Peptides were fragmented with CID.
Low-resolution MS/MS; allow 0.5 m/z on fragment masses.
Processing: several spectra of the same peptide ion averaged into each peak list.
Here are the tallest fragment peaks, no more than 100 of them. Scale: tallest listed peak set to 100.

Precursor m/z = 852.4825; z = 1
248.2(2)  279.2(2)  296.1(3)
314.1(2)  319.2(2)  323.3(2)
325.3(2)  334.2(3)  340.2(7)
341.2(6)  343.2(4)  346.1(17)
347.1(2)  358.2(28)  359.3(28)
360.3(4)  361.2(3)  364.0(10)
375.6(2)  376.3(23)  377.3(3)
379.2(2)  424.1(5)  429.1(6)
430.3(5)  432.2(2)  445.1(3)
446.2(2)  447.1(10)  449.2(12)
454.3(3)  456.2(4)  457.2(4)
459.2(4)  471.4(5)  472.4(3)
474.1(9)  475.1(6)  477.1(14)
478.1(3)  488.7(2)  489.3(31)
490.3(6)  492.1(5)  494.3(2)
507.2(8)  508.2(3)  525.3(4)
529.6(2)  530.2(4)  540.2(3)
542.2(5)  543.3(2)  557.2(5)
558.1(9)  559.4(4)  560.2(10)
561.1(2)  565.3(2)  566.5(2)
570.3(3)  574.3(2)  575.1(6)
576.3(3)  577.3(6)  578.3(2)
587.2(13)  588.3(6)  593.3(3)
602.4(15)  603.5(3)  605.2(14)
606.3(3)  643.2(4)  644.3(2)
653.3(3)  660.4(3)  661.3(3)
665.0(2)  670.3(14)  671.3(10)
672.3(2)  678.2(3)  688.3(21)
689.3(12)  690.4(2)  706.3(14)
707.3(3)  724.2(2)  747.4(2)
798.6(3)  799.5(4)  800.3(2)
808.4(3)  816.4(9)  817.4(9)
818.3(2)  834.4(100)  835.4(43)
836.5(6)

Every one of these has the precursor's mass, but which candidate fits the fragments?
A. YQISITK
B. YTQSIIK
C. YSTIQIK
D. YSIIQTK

Option: D; peptide: YSIIQTK.

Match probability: 99%
Matched peaks:
ion	m/z
y4+	489.3
y5+	602.4
b3+	364.0
b4+	477.1
b5+	605.2
b6+	706.3
y3-H2O+	358.2
b5-H2O+	587.2
b6-H2O+	688.3
a4+	449.2
p-H2O+	834.4
b4+ iso1	478.1
y4+ iso1	490.3
b5-H2O+ iso1	588.3
y5+ iso1	603.5
b5+ iso1	606.3
b6+ iso1	707.3